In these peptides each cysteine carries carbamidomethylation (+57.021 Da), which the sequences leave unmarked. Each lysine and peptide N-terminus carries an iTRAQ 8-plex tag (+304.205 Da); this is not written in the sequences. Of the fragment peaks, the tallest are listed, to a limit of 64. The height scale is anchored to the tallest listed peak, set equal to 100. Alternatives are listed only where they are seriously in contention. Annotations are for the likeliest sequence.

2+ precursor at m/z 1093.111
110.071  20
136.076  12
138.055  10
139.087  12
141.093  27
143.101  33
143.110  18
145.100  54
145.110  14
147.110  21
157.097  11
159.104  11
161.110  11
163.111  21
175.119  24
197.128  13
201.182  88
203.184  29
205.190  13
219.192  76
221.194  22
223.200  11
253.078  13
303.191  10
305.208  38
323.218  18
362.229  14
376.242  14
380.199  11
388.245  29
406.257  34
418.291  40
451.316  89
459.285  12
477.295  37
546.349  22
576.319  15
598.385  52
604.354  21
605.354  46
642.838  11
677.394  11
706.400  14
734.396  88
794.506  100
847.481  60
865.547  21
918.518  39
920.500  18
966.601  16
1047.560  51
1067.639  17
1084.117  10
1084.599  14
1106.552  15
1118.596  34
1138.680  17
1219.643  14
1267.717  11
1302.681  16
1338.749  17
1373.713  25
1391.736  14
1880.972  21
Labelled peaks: [(451.316, "y(1) +K"), (598.385, "y(2) +F"), (794.506, "y(4) +PV"), (865.547, "y(5) +A"), (1067.639, "y(7) +TT"), (1138.680, "y(8) +A"), (1267.717, "y(9) +E"), (1338.749, "y(10) +A"), (406.257, "b(1) +T"), (477.295, "b(2) +A"), (605.354, "b(3) +Q"), (734.396, "b(4) +E"), (847.481, "b(5) +I"), (918.518, "b(6) +A"), (1047.560, "b(7) +E"), (1118.596, "b(8) +A"), (1219.643, "b(9) +T"), (1391.736, "b(11) +TA"), (459.285, "b(2)-18"), (1302.681, "b(10)-18"), (1373.713, "b(11)-18"), (706.400, "a(4)"), (1084.117, "prec-18^2"), (1084.599, "prec-17^2"), (197.128, "internal PV")]
Top candidate: TAQEIAEATTAPVFK
Probability: 0.99
Close rivals: none
Modified residues: only the fixed ones
Theoretical neutral mass: 2184.2252 Da
Explained intensity: 49%
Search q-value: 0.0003
Measured neutral mass: 2184.207 Da
Residues the ladder does not order: P12-V13

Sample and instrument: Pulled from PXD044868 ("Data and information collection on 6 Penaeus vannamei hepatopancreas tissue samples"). Derived from Penaeus vannamei. The protease used was trypsin. The data come from Q Exactive HF.